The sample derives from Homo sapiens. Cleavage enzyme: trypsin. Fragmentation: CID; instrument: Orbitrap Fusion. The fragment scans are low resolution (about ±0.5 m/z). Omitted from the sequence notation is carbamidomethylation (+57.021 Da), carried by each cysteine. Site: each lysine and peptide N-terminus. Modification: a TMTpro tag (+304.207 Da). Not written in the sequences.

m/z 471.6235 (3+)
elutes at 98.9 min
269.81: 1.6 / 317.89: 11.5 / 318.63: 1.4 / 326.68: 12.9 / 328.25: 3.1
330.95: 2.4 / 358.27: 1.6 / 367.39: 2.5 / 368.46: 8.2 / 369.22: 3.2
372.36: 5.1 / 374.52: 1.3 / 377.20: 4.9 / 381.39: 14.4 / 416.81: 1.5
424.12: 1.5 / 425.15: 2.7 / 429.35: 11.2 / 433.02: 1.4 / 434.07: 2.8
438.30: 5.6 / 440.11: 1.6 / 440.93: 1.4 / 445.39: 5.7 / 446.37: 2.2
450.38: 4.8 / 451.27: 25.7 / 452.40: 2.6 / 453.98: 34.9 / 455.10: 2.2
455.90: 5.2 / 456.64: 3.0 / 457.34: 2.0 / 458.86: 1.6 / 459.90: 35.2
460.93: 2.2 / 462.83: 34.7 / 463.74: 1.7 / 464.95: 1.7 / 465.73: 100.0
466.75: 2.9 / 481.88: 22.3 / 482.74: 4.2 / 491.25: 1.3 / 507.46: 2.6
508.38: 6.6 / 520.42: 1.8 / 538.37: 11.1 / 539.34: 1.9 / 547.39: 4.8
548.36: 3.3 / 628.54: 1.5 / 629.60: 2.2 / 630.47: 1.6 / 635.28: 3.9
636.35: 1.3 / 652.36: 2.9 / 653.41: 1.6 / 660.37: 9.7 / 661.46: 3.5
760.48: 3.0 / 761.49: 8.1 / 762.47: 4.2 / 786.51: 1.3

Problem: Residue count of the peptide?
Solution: It has 7 residues.

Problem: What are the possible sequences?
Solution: LELTNSK 85% / LEITNSK 15%

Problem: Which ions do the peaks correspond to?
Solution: y1 at 451.27 | y2 at 538.37 | y3 at 652.36 | y3²⁺ at 326.68 | y4²⁺ at 377.20 | b2 at 547.39 | b3 at 660.37 | b4 at 761.49 | b4²⁺ at 381.39 | b5²⁺ at 438.30 | b6²⁺ at 481.88 | y4-H2O²⁺ at 368.46 | b5-H2O²⁺ at 429.35 | precursor-H2O³⁺ at 465.73 | y1 M+1 at 452.40 | y2 M+1 at 539.34 | y3 M+1 at 653.41 | b3 M+1 at 661.46 | b4 M+1 at 762.47

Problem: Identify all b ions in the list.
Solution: b2, b3, b4, b5 and b6.

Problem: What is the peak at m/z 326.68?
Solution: What appears at m/z 326.68 is y3²⁺, namely the last 3 residues (NSK), charge 2+.